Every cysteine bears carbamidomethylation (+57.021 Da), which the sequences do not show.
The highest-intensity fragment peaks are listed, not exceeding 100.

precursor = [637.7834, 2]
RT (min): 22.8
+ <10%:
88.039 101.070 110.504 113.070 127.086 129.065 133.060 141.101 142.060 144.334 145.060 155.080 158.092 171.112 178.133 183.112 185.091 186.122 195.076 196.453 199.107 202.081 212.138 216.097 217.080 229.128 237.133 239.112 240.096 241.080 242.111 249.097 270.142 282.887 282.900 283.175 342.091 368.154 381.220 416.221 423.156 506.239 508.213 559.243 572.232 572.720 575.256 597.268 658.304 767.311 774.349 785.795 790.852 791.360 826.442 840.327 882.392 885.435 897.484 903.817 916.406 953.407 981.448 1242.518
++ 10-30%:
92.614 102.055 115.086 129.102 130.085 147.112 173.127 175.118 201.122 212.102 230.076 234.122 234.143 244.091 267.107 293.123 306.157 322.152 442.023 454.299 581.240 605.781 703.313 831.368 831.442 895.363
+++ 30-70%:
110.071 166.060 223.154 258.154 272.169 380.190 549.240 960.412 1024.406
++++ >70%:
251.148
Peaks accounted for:
ion	m/z
Imm-D	88.039
Imm-Q	101.070
Imm-E	102.055
Imm-H	110.071
y1-NH3	158.092
y1	175.118
a2	223.154
b2	251.148
y2-CH4SO	258.154
y2	322.152
b3	380.190
y4	508.213
y9-CH4SO^2	549.240
y9-H2O^2	572.232
y9-NH3^2	572.720
y5-CH4SO	575.256
y9^2	581.240
precursor-CH4SO^2	605.781
y6-CH4SO	703.313
y6	767.311
y7-CH4SO	831.368
y7	895.363
b8	953.407
y8-CH4SO	960.412
y8	1024.406
Proposed peptide: LHEQQMADM(ox)R [almost certain, 98%]
Chemical formula: C50H83N17O18S2; Calculated mass: 1273.5543 Da; Organism: Sparus aurata; Neutral mass: 1273.552 Da; Residues the ladder does not order: Q5-M6, A7-D8

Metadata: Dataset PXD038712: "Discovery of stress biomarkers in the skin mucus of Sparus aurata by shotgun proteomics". The biological material was derived from Sparus aurata. Experimental condition: material: skin mucus; treatment: hypoxia. The protein sample was treated with trypsin for digestion. Instrument = Q Exactive.